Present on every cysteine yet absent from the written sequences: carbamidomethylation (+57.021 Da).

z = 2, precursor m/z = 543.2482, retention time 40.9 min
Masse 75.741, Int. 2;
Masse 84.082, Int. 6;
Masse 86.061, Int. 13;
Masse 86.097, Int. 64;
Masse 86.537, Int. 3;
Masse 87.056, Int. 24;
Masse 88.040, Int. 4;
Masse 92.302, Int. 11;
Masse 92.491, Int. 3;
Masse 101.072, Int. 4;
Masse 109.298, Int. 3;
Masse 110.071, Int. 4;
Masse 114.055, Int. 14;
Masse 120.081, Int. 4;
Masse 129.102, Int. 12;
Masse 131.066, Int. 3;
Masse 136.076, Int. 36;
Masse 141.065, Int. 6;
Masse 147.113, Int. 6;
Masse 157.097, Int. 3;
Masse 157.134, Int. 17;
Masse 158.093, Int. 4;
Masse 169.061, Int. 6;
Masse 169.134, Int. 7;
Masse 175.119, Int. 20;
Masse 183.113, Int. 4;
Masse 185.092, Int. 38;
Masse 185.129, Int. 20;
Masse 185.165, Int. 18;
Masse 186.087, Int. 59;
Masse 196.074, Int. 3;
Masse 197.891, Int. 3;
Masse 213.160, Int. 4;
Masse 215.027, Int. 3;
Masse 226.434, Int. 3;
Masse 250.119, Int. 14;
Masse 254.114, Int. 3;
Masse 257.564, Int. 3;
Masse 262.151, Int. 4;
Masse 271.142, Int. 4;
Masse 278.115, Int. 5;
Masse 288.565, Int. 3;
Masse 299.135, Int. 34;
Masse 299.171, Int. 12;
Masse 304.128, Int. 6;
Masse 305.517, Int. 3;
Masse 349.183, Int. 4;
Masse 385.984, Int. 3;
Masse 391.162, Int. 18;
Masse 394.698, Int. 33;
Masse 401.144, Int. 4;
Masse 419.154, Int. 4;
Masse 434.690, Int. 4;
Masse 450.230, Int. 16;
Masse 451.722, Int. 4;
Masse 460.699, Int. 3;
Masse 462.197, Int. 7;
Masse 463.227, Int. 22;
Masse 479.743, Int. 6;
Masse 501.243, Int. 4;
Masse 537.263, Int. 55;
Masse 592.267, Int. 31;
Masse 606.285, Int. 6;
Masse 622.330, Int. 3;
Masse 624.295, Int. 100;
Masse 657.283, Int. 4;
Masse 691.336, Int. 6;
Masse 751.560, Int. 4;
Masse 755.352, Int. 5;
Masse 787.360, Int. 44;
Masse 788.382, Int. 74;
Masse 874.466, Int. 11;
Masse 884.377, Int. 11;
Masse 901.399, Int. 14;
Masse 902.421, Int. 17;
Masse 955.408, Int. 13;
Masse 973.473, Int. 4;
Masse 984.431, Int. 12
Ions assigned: 175.119 y(1) +R | 262.151 y(2) +S | 349.183 y(3) +S | 450.230 y(4) +T | 537.263 y(5) +S | 624.295 y(6) +S | 787.360 y(7) +Y | 901.399 y(8) +N | 114.055 b(1) +[Acetyl]-A | 185.092 b(2) +A | 299.135 b(3) +N | 462.197 b(4) +Y | 158.093 y(1)-NH3 | 606.285 y(6)-H2O | 884.377 y(8)-NH3 | 955.408 y(9)-NH3 | 86.061 a(1) | 157.097 a(2) | 271.142 a(3) | 186.087 internal AN | 250.119 internal NY-CO | 278.115 internal NY | 87.056 imm. N | 136.076 imm. Y
Sequence: [Acetyl]-AANYSSTSSR
Posterior probability: 0.99
Other possibilities: none close
Mods: acetylation on the N-terminus; Elemental formula: C43H68N14O19; Bond coverage: 9 of 9; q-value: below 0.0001; Protein match: Transmembrane protein 43 (Tmem43, Q9DBS1); Precursor neutral mass: 1084.482 Da
Likely also present: IANPVEGSSGR (2+), giving 185.129 b(2) | 299.171 b(3) | 463.227 y(5) | 592.267 y(6) | 691.336 y(7) | 973.473 y(10)

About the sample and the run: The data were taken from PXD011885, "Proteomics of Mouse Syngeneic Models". The biological material was derived from Mus musculus. The enzyme used for digestion was trypsin. How were the spectra acquired? On Q Exactive, using HCD.